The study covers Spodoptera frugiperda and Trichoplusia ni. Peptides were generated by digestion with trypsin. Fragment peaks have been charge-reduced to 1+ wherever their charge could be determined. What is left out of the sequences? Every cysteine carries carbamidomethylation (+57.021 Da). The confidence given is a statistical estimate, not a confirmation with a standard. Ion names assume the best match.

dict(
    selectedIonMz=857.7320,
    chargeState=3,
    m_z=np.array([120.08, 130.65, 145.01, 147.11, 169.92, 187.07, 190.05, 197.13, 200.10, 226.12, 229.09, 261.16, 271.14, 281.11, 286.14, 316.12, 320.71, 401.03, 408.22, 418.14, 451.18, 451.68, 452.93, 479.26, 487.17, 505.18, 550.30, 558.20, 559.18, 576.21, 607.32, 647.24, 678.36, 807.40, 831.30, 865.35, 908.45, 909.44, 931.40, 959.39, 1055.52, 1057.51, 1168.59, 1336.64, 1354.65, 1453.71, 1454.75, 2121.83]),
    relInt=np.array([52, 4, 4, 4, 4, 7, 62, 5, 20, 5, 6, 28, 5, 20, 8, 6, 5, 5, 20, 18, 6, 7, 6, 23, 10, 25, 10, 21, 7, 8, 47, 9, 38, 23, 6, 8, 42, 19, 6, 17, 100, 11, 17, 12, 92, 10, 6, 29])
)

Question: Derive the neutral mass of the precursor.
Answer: Neutral mass = 3 × (m/z − 1.00728) = 2570.174 Da.

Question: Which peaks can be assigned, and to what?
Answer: 1055.52 -> y10; 1354.65 -> y13; 190.05 -> b1; 120.08 -> imm F; 607.32 -> y6; 908.45 -> y9; 678.36 -> y7; 261.16 -> y2; 505.18 -> b4; 807.40 -> y8; 479.26 -> y4; 558.20 -> b5-H2O; 200.10 -> int. AQ; 408.22 -> y3; 418.14 -> b3; 1168.59 -> y11; 1336.64 -> y13-H2O; 1453.71 -> y14; 487.17 -> b4-H2O; 550.30 -> y5; 647.24 -> b6; 576.21 -> b5; 286.14 -> int. VGE; 187.07 -> int. GE; 559.18 -> b5-NH3; 831.30 -> b8-NH3; 316.12 -> int. NNS; 229.09 -> int. NN; 271.14 -> int. AAQ; 147.11 -> y1

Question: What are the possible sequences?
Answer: [Acetyl]-M[Oxidation]NNSAANSAAQVGEIFTEAGAAFNK (0.99)

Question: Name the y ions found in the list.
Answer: y1, y2, y3, y4, y5, y6, y7, y8, y9, y10, y11, y13 and y14.